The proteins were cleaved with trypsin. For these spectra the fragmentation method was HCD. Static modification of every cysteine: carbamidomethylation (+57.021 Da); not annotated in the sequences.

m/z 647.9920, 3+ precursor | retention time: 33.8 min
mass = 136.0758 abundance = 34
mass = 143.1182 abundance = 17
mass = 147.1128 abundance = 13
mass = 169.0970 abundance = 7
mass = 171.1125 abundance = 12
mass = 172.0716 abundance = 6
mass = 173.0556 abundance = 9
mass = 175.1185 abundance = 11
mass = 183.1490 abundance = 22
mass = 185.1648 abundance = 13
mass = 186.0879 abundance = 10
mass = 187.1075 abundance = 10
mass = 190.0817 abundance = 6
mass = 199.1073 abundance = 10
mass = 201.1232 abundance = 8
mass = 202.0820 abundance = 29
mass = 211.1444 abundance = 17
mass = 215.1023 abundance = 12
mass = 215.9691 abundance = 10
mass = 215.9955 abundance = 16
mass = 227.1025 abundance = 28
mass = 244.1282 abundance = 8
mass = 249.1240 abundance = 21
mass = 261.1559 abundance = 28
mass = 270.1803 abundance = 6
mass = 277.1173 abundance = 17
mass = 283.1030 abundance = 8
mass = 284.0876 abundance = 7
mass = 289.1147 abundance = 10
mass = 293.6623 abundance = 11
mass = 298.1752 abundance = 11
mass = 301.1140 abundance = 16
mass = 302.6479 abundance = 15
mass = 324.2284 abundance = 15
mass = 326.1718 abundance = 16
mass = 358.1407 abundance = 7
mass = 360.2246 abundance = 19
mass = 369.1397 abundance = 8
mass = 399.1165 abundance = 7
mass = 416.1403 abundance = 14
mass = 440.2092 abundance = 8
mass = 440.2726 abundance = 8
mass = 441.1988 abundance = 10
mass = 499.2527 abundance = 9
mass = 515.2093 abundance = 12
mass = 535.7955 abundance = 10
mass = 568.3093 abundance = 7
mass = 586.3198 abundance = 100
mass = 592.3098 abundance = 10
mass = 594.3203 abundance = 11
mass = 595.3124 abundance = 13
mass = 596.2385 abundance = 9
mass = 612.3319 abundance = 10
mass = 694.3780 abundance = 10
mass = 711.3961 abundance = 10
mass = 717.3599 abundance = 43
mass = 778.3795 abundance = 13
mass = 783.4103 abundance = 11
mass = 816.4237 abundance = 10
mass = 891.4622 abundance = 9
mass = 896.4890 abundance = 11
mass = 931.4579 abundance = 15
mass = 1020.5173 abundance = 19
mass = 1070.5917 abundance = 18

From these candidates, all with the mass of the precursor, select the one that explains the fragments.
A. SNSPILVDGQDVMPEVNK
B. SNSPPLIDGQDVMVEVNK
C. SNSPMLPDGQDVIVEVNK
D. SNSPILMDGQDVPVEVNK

A; SNSPILVDGQDVMPEVNK. Matching the b and y ions to the spectrum gives 13 for A, 5 for B, 5 for C and 7 for D.

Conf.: 99%
Peak annotations: 586.3198 (y5+), 717.3599 (y6+), 202.0820 (b2+), 261.1559 (y2+), 360.2246 (y3+), 301.1140 (int DGQ), 326.1718 (int PEV), 931.4579 (y8+), 324.2284 (int PIL), 416.1403 (int DGQD), 147.1128 (y1+), 595.3124 (b6-NH3+), 594.3203 (b6-H2O+), 298.1752 (int SPI), 293.6623 (y5++), 612.3319 (b6+), 816.4237 (y7+), 694.3780 (b7-NH3+), 289.1147 (b3+), 711.3961 (b7+), 499.2527 (b5+), 244.1282 (y2-NH3+), 369.1397 (b4-NH3+), 358.1407 (int MPE), 568.3093 (y5-H2O+)